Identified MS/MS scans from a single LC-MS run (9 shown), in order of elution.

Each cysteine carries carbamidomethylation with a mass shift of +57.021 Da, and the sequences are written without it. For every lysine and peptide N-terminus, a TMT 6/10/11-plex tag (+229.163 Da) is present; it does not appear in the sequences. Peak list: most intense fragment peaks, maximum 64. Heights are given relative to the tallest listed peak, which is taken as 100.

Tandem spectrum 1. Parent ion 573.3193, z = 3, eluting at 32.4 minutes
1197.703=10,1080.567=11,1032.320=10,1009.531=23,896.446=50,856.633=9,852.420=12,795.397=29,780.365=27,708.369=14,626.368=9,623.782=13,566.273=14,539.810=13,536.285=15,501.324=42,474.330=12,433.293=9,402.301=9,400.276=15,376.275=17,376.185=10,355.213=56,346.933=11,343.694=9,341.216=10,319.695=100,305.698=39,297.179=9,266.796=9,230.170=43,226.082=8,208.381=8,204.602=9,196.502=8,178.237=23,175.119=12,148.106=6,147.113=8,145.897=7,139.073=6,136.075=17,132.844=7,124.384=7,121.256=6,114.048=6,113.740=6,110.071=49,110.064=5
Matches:
  AVTHALTSATPYTR (99%)
Precursor mass error: -0.1 ppm
Cleavages seen: 9 of 13
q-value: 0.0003
From protein: D-beta-hydroxybutyrate dehydrogenase, mitochondrial (BDH1, A0ABI7XA18)
Position in protein: 340-353
Peak identities:
immonium H	110.071
immonium Y	136.075
y1	175.119
whole tag	230.170
b4²⁺	319.695
b5²⁺	355.213
b2	400.276
b3	501.324
y4	536.285
y6	708.369
y7	795.397
y8	896.446
y9	1009.531
y10	1080.567

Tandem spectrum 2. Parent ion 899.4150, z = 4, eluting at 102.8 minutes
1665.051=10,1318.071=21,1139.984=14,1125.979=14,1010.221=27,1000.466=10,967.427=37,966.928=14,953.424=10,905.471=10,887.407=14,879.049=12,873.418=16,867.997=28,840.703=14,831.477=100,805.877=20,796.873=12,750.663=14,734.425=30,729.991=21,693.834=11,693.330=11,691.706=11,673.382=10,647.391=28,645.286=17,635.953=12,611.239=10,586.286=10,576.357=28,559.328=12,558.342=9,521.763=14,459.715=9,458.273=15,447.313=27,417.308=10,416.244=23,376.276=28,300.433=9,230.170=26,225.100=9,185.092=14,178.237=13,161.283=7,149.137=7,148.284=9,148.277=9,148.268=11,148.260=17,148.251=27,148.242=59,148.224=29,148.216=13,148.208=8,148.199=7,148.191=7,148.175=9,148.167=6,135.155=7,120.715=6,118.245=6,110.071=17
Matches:
  SLECVSHEVDSHYCPSCLENMPSAEAK (90%)
Precursor mass error: +0.2 ppm
Cleavages seen: 12 of 26
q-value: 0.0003
From protein: Dynactin subunit 4 (DCTN4, A0ABI7YEC5)
Position in protein: 38-64
Peak identities:
immonium H	110.071
whole tag	230.170
y1	376.276
y6²⁺	416.244
y2	447.313
b7²⁺	521.763
y3-H2O	558.342
b3	559.328
y3	576.357
b8²⁺	586.286
y4	647.391
b10²⁺	693.330
b10²⁺ 13C	693.834
y5	734.425
y6	831.477
b6	905.471
b14²⁺	966.928

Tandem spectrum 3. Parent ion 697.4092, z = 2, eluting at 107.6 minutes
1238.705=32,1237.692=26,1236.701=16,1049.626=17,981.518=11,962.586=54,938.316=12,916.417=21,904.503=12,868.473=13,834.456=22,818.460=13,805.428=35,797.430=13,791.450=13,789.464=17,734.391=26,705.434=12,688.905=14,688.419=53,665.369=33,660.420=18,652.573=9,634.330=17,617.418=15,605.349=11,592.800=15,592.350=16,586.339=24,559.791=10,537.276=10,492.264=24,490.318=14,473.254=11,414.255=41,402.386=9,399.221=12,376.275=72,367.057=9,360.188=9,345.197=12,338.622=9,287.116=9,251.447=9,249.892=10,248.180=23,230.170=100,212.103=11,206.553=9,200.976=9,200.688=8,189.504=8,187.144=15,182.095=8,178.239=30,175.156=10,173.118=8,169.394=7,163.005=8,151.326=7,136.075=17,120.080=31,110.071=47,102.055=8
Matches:
  DFLEAVNK (99%)
Precursor mass error: +1.4 ppm
Cleavages seen: 7 of 7
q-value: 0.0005
From protein: 26S proteasome regulatory subunit 7 (PSMC2, A0ABI7XUM1)
Position in protein: 408-415
Peak identities:
immonium E	102.055
immonium F	120.080
whole tag	230.170
b1	345.197
y1	376.275
y2	490.318
b2	492.264
b3	605.349
y4	660.420
b4	734.391
y5	789.464
b5	805.428
b6	904.503
y7	1049.626

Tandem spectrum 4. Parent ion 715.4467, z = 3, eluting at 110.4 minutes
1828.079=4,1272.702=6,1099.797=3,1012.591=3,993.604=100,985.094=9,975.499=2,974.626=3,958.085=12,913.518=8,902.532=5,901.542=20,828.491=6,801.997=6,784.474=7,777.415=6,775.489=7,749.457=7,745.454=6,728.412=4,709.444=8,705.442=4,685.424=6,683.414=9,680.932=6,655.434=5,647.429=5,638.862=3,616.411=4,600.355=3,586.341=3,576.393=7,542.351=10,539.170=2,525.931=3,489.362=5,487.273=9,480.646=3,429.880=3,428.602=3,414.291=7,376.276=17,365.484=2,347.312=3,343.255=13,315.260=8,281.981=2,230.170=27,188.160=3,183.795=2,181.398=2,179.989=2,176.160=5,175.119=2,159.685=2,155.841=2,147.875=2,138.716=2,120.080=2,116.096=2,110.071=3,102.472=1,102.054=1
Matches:
  IAQLEEVKQASIK (99%)
Precursor mass error: -0.1 ppm
Cleavages seen: 12 of 12
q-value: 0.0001
From protein: ATP synthase subunit b (ATP5PB, A0ABI7Z181)
Position in protein: 162-174
Peak identities:
immonium E	102.054
whole tag	230.170
a1	315.260
b1	343.255
y1	376.276
b2	414.291
y2	489.362
b3	542.351
y3	576.393
y7²⁺	616.411
y4	647.429
b4	655.434
y8²⁺	680.932
b8²⁺	685.424
precursor-H2O³⁺	709.444
y9²⁺	745.454
b9²⁺	749.457
y5	775.489
b5	784.474
y10²⁺	801.997
b11²⁺	828.491
y12²⁺	901.542
b6	913.518
b7	1012.591

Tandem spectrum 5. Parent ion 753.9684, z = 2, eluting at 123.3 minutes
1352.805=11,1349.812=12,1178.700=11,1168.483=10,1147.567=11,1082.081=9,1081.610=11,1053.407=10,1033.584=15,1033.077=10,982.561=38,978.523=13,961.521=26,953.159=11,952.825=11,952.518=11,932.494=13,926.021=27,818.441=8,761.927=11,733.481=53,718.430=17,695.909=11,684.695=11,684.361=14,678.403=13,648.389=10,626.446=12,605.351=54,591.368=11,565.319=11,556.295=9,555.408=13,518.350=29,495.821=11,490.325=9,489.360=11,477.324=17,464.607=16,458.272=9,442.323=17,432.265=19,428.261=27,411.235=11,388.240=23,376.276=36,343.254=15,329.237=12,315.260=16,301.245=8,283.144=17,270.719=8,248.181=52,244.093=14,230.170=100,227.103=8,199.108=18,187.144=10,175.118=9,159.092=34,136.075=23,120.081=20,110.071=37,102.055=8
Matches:
  VLLAFQETK (90%)
Precursor mass error: -0.0 ppm
Cleavages seen: 6 of 8
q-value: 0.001
From protein: Sushi domain-containing protein (C4BPB, A0ABI7W8D4)
Position in protein: 208-216
Peak identities:
immonium E	102.055
immonium F	120.081
whole tag	230.170
a1	301.245
b1	329.237
y1	376.276
b2	442.323
y2	477.324
b3	555.408
b4	626.446
y8	1178.700
Probably mixed in: IFDLQDWTQEDERDKDAAK [z=4] - b2 490.325, y3 518.350, b3 605.351, b4 718.430, b6 961.521

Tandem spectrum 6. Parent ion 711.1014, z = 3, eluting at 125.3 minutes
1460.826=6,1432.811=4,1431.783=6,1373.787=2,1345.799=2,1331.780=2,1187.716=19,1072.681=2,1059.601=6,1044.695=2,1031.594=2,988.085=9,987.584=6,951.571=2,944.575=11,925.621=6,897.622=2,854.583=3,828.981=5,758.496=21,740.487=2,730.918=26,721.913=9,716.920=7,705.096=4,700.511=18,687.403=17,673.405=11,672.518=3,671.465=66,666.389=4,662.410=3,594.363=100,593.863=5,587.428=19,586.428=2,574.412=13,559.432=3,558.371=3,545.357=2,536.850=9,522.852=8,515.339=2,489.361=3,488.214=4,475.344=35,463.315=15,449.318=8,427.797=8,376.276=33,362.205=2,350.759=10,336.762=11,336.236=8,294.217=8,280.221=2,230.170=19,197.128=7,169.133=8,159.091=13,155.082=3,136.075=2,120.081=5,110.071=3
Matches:
  KIPGAFDWSPVVK (99%)
Precursor mass error: +0.7 ppm
Cleavages seen: 11 of 12
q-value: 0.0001
From protein: Nicotinamide N-methyltransferase (NNMT, A0ABI7ZDY4)
Position in protein: 99-111
Peak identities:
immonium F	120.081
int PG	155.082
immonium W	159.091
int PV-CO	169.133
int PV	197.128
whole tag	230.170
b1²⁺	294.217
y4²⁺	336.236
b2²⁺	350.759
y1	376.276
b4²⁺	427.797
b5²⁺	463.315
y2	475.344
int PGAFD	488.214
b6²⁺	536.850
a1	559.432
y3	574.412
b1	587.428
b7²⁺	594.363
y4	671.465
a2	672.518
b8²⁺	687.403
b2	700.511
precursor-H2O³⁺	705.096
b9-H2O²⁺	721.913
b9²⁺	730.918
y5-H2O	740.487
y5	758.496
b11²⁺	828.981
b4	854.583
a5	897.622
b5	925.621
y6	944.575
a6	1044.695
y7	1059.601
b6	1072.681
b7	1187.716
a8	1345.799
b8	1373.787
y11	1431.783
b9	1460.826

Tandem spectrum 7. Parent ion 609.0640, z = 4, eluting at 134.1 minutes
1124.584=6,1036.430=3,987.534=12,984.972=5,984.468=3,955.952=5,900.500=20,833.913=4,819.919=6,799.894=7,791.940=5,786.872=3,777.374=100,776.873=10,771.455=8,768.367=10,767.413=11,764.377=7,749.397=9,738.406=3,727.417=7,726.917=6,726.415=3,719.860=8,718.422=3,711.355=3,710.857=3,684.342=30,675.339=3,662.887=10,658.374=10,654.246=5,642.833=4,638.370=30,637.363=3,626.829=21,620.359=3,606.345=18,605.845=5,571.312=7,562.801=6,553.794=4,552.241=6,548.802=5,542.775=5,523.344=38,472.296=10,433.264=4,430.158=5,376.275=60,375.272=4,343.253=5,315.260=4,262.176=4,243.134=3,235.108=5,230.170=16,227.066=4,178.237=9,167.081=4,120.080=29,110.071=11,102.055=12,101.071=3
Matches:
  IEWLESHQDADIEDFK (99%)
Precursor mass error: +0.1 ppm
Cleavages seen: 15 of 15
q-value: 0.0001
From protein: 78 kDa glucose-regulated protein (HSPA5, A0ABI7ZXH2)
Position in protein: 602-617
Peak identities:
immonium Q	101.071
immonium E	102.055
immonium H	110.071
immonium F	120.080
whole tag	230.170
int LE	243.134
y2²⁺	262.176
a1	315.260
b1	343.253
y1	376.275
int QDAD	430.158
b2	472.296
y2	523.344
b7-H2O²⁺	553.794
b7²⁺	562.801
y3-H2O	620.359
b8²⁺	626.829
y3	638.370
b3	658.374
b9-H2O²⁺	675.339
b9²⁺	684.342
b10-H2O²⁺	710.857
b10-H2O²⁺ 13C	711.355
b10²⁺	719.860
y4-H2O	749.397
y4	767.413
b11-H2O²⁺	768.367
b4	771.455
b11²⁺	777.374
b12²⁺	833.913
b5	900.500
b14²⁺	955.952
b6	987.534
b7	1124.584

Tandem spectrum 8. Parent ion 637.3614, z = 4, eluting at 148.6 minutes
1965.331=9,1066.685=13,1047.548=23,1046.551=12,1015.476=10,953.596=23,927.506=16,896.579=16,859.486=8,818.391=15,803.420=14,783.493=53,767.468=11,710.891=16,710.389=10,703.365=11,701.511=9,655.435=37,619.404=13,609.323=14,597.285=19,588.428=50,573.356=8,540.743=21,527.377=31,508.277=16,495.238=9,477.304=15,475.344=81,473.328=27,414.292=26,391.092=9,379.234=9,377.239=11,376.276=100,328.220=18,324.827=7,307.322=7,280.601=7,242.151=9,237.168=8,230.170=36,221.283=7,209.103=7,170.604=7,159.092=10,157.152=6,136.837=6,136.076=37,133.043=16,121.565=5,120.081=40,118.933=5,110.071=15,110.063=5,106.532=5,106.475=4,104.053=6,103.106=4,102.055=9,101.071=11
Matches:
  AILQQLGLNSTCDDSILVK (99%)
Precursor mass error: -1.0 ppm
Cleavages seen: 11 of 18
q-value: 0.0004
From protein: hexokinase (HK1, A0ABI7Y7U3)
Position in protein: 941-959
Peak identities:
immonium Q	101.071
immonium C(cam)	133.043
whole tag	230.170
int LQ	242.151
y1	376.276
int CDD	391.092
b2	414.292
y2	475.344
b3	527.377
y3	588.428
b4	655.435
y4	701.511
b5	783.493
b6	896.579
b7	953.596
b8	1066.685

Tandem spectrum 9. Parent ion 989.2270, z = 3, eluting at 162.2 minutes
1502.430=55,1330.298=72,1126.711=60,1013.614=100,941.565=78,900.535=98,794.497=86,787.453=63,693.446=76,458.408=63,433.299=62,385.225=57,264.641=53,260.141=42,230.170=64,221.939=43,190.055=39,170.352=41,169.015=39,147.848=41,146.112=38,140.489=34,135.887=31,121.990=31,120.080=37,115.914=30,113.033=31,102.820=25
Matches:
  VTNVGSLLLTPQENESLFTFLGK (90%)
Precursor mass error: +0.5 ppm
Cleavages seen: 8 of 22
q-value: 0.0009
From protein: WASP like actin nucleation promoting factor (WASL, A0ABI7W1E7)
Position in protein: 14-36
Peak identities:
immonium F	120.080
whole tag	230.170
y2	433.299
y4	693.446
b6	787.453
y5	794.497
b7	900.535
y6	941.565
b8	1013.614
b9	1126.711

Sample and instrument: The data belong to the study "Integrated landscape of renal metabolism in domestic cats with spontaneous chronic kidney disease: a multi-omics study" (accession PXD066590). Sample: Felis catus. Recorded for this sample: material: kidney medulla. The proteins had been digested by trypsin. Instrument | Orbitrap Fusion Lumos.